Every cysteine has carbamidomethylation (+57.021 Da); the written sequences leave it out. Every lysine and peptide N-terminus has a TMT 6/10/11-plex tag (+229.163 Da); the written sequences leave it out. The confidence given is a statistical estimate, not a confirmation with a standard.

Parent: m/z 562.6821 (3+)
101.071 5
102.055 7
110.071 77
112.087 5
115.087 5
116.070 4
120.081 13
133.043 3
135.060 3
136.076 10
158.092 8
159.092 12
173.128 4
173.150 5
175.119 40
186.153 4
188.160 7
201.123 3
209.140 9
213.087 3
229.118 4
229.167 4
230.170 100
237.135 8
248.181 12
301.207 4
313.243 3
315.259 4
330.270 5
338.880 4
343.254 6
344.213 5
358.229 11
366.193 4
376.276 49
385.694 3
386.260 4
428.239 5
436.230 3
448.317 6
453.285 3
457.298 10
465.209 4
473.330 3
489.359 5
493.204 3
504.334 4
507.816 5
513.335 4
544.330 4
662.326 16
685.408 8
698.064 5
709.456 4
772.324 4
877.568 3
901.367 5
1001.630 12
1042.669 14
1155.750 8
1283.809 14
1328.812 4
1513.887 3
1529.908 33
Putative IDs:
- QVLDKLQVER: 99%
Modifications: only the fixed ones
Elemental formula: C69[13C]8H134N18[15N]2O21
Precursor mass error: +0.2 ppm
Explained intensity: 38%
Cleavages seen: 7 of 9
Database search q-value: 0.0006
Source protein: Translation factor GUF1, mitochondrial (GUF1, Q8N442)
Location: 103-112
Observed mass: 1685.024 Da
Order taken from the database: L3-D4, V8-E9
What each peak is: 175.119 [y(1)] | 1001.630 [y(6)] | 1328.812 [y(9)] | 358.229 [b(1)] | 457.298 [b(2)] | 685.408 [b(4)] | 1042.669 [b(5)] | 1155.750 [b(6)] | 1283.809 [b(7)] | 158.092 [y(1)-NH3] | 101.071 [Q immonium] | 102.055 [E immonium] | 112.087 [R-NH3 immonium] | 230.170 [whole tag]

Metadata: The sample material stems from Homo sapiens. The sample: material: esophageal biopsy; multiplexed: Barrett's esophagus, paired adjacent normal and non-Barrett's control biopsies. The proteins were cleaved with trypsin. Analysis was carried out on Q Exactive HF-X. Fragment m/z values are singly charged equivalents where a charge could be assigned, and as recorded otherwise.